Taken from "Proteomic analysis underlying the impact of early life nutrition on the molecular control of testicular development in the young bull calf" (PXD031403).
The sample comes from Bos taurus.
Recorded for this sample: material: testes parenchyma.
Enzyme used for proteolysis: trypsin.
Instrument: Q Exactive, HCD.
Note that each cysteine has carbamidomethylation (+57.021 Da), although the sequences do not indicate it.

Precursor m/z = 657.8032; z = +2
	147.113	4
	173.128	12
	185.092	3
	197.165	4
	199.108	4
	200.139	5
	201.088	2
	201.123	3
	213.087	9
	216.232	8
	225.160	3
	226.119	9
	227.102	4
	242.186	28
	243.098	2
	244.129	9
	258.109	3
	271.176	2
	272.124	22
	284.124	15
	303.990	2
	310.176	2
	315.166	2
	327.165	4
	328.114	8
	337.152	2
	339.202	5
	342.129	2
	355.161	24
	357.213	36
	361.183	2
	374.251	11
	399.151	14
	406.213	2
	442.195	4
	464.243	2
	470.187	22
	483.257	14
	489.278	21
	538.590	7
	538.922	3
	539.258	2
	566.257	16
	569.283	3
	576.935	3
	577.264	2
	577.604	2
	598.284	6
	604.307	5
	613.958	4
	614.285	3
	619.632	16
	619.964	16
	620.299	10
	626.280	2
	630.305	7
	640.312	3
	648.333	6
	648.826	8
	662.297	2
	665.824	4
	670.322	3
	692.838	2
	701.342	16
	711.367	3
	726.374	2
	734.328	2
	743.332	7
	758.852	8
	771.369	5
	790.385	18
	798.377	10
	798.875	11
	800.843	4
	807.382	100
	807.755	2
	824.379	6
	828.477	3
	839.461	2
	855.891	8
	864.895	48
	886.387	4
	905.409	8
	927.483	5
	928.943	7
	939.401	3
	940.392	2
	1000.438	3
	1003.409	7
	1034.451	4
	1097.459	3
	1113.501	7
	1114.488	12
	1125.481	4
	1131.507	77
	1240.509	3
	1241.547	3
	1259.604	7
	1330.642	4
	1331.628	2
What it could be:
#1 SINNDTTYCVK [highly likely, 90%]
Theoretical neutral mass: 1313.5922 Da
Error: -0.2 ppm
Intensity explained: 7%
Backbone bonds with an ion: 9 of 10
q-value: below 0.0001
Protein: Endoribonuclease LACTB2 (LACTB2, Q1LZ83)
Taxon: Bos taurus
Order not shown by the fragments: C9-V10
Annotation:
m/z 147.113: y1+
m/z 406.213: y3+
m/z 569.283: y4+
m/z 670.322: y5+
m/z 771.369: y6+
m/z 886.387: y7+
m/z 1000.438: y8+
m/z 1114.488: y9+
m/z 614.285: y10++
m/z 201.123: b2+
m/z 315.166: b3+
m/z 1097.459: y9-NH3+
m/z 173.128: a2+